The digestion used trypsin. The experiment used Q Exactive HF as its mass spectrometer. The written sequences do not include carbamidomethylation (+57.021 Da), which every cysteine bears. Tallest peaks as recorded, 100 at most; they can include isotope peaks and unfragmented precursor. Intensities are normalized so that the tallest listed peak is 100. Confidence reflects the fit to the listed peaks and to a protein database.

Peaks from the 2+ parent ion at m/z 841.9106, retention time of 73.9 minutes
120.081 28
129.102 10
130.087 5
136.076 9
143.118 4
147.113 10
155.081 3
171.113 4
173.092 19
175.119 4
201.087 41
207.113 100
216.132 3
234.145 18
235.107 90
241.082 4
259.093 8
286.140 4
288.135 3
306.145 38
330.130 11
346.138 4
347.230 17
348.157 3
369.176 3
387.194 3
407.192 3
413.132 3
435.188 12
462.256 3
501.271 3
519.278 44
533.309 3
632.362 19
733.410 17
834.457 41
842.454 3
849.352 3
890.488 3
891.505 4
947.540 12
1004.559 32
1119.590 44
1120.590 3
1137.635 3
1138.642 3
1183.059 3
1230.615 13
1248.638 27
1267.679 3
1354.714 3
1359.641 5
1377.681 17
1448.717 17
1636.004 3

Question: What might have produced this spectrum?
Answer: SFAEEN[Deamidated]GLTTIGDLSK - high, 99%

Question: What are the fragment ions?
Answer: y1 (147.113), y2 (234.145), y3 (347.230), y4 (462.256), y5 (519.278), y6 (632.362), y7 (733.410), y8 (834.457), y9 (947.540), y10 (1004.559), y11 (1119.590), y12 (1248.638), y13 (1377.681), y14 (1448.717), b2 (235.107), b3 (306.145), b4 (435.188), y1-H2O (129.102), y1-NH3 (130.087), y2-H2O (216.132), y5-H2O (501.271), y12-H2O (1230.615), b3-H2O (288.135), a2 (207.113), a4 (407.192), internal-GL-CO (143.118), internal-GL (171.113), internal-AE-CO (173.092), internal-AE (201.087), internal-EE-H2O (241.082), internal-EE (259.093), internal-N[Deamidated]GL (286.140), internal-AEE (330.130), internal-FAE (348.157), Imm-F (120.081), y11 iso1 (1120.590)